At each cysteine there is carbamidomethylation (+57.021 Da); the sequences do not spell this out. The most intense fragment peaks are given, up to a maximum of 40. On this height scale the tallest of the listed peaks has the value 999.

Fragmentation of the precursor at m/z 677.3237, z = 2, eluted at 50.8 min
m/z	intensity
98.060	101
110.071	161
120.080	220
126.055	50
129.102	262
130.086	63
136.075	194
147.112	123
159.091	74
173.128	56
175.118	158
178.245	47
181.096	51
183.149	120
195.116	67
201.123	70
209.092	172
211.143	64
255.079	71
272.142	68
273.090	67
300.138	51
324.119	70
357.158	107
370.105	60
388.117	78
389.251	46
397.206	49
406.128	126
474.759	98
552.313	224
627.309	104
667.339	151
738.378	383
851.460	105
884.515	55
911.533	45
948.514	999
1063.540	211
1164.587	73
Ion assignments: 175.118 = y1 +R, 389.251 = y3 +LT, 552.313 = y4 +Y, 667.339 = y5 +D, 738.378 = y6 +A, 851.460 = y7 +I, 948.514 = y8 +P, 474.759 = y8 2+, 1063.540 = y9 +D, 1164.587 = y10 +T, 406.128 = b3 +[Acetyl]-M[Oxidation]TD, 273.090 = b2-H2O, 388.117 = b3-H2O, 183.149 = int. PI-CO, 211.143 = int. PI, 397.206 = int. DPIA, 136.075 = immonium Y
Rank 1: [Acetyl]-M[Oxidation]TDPIADYLTR
Assignment confidence: 99%
Modifications: acetylation on the N-terminus and oxidation on M1
Calculated mass: 1352.6282 Da
Intensity explained: 59%
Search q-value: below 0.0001
Observed mass: 1352.633 Da
Order not shown by the fragments: L9-T10

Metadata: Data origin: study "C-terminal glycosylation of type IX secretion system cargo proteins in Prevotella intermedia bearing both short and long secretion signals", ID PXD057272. The sample derives from Prevotella intermedia ATCC 25611 = DSM 20706. Sample conditions: strain: ATCC 25611; medium: brain-heart infusion and tryptic soy broth with hemin, vitamin K and cysteine; time: 24 h growth. enzyme=trypsin. Data acquired on Orbitrap Fusion Lumos.